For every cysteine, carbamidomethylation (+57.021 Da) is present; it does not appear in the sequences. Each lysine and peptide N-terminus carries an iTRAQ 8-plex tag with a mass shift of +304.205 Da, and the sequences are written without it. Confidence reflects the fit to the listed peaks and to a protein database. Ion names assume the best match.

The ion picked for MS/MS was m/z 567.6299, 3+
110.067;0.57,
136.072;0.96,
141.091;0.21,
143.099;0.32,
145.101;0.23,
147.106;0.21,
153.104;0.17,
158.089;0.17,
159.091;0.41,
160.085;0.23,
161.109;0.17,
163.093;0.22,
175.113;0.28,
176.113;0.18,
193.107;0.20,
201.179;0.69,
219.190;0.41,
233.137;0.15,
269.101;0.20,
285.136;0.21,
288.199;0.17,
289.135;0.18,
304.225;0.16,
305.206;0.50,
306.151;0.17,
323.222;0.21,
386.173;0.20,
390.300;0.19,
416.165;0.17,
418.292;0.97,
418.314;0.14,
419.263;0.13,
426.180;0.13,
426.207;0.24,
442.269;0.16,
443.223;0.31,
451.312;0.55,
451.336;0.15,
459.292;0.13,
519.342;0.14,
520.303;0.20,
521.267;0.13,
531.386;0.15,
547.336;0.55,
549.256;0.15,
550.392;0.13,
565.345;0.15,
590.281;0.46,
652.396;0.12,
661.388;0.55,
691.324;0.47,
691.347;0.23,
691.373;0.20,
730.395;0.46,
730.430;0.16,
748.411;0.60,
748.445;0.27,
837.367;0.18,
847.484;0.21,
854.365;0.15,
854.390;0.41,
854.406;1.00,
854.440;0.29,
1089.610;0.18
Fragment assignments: 443.223 -> y3 | 590.281 -> y4 | 691.324 -> y5 | 854.406 -> y6 | 418.292 -> b1 | 547.336 -> b2 | 661.388 -> b3 | 748.411 -> b4 | 847.484 -> b5 | 289.135 -> y2-17 | 837.367 -> y6-17 | 730.395 -> b4-18 | 390.300 -> a1 | 519.342 -> a2
Candidate peptides: {"IENSVYTFHMR": 0.99}
Mods: only the fixed ones
Error: +1.2 ppm
Explained intensity: 34%
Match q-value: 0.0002
Precursor neutral mass: 1699.868 Da
Residues the ladder does not order: H9-R11

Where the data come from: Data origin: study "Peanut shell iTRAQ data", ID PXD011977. Organism of origin: Arachis hypogaea. Proteomic identification and quantitation of peanut shells under different treatment conditions. Samples were iTRAQ-labelled, pooled into two multiplexed sets, and each set was separated into high-pH reversed-phase fractions analysed by LC-MS/MS. The sample: run type: fraction series; material: shell; extract: high-pH reversed-phase peptide fraction; itraq channels: mixed treatment conditions. The protease here was trypsin. The mass spectrometer was TripleTOF 5600.